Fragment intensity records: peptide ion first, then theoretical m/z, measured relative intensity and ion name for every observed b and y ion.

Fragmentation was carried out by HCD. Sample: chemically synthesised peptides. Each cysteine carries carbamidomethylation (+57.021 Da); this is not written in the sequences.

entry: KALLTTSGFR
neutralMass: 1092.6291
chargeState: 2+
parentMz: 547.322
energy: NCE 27
data:
  - [175.119, 10, "y1"]
  - [200.139, 38, "b2"]
  - [313.223, 41, "b3"]
  - [322.187, 2, "y2"]
  - [334.672, 1, "y6^2"]
  - [379.209, 9, "y3"]
  - [391.214, 1, "y7^2"]
  - [426.307, 46, "b4"]
  - [447.756, 2, "y8^2"]
  - [466.241, 17, "y4"]
  - [483.274, 1, "y9^2"]
  - [527.355, 11, "b5"]
  - [567.289, 41, "y5"]
  - [628.403, 4, "b6"]
  - [668.336, 100, "y6"]
  - [715.435, 1, "b7"]
  - [772.456, 1, "b8"]
  - [781.420, 64, "y7"]
  - [894.504, 77, "y8"]
  - [919.525, 3, "b9"]
  - [965.541, 78, "y9"]

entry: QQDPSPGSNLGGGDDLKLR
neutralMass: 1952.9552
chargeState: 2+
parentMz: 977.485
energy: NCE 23
data:
  - [175.119, 2, "y1"]
  - [372.151, 15, "b3"]
  - [529.382, 8, "y4"]
  - [556.236, 4, "b5"]
  - [644.409, 4, "y5"]
  - [699.870, 9, "y14^2"]
  - [791.913, 100, "y16^2"]
  - [849.426, 12, "y17^2"]
  - [930.500, 5, "y9"]
  - [1043.584, 2, "y10"]
  - [1398.734, 8, "y14"]
  - [1425.588, 2, "b15"]
  - [1582.818, 11, "y16"]

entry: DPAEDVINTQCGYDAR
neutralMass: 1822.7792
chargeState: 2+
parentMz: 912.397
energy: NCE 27
data:
  - [175.119, 4, "y1"]
  - [213.087, 15, "b2"]
  - [246.156, 29, "y2"]
  - [284.124, 26, "b3"]
  - [361.183, 10, "y3"]
  - [413.167, 33, "b4"]
  - [524.246, 4, "y4"]
  - [528.194, 47, "b5"]
  - [581.268, 15, "y5"]
  - [599.269, 19, "y10^2"]
  - [627.262, 75, "b6"]
  - [740.346, 34, "b7"]
  - [741.298, 24, "y6"]
  - [854.389, 4, "b8"]
  - [854.883, 6, "y15^2"]
  - [869.357, 19, "y7"]
  - [955.437, 6, "b9"]
  - [970.405, 37, "y8"]
  - [1084.448, 100, "y9"]
  - [1197.532, 89, "y10"]
  - [1296.600, 24, "y11"]
  - [1411.627, 40, "y12"]
  - [1540.670, 16, "y13"]
  - [1611.707, 10, "y14"]

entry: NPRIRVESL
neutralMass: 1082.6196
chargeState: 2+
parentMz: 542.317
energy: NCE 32
data:
  - [132.102, 28, "y1"]
  - [212.103, 6, "b2"]
  - [219.134, 58, "y2"]
  - [319.198, 30, "b5^2"]
  - [348.177, 6, "y3"]
  - [368.204, 11, "b3"]
  - [368.732, 7, "b6^2"]
  - [433.254, 80, "b7^2"]
  - [436.769, 25, "y7^2"]
  - [447.245, 4, "y4"]
  - [476.770, 100, "b8^2"]
  - [481.288, 4, "b4"]
  - [485.296, 34, "y8^2"]
  - [603.346, 24, "y5"]
  - [637.389, 5, "b5"]
  - [716.430, 41, "y6"]

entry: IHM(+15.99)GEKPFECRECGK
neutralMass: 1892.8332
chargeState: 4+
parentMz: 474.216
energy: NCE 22
data:
  - [147.113, 2, "y1"]
  - [204.134, 2, "y2"]
  - [251.150, 22, "b2"]
  - [356.676, 5, "b6^2"]
  - [394.839, 34, "y9^3"]
  - [398.186, 4, "b3"]
  - [405.173, 19, "y6^2"]
  - [437.538, 5, "y10^3"]
  - [455.207, 4, "b4"]
  - [467.885, 15, "b11^3"]
  - [480.552, 2, "y11^3"]
  - [499.559, 7, "y12^3"]
  - [510.899, 3, "b12^3"]
  - [543.258, 15, "b9^2"]
  - [548.571, 69, "y13^3"]
  - [564.243, 2, "b13^3"]
  - [583.250, 7, "b14^3"]
  - [584.250, 14, "b5"]
  - [591.755, 51, "y9^2"]
  - [594.257, 100, "y14^3"]
  - [712.345, 5, "b6"]
  - [748.835, 2, "y12^2"]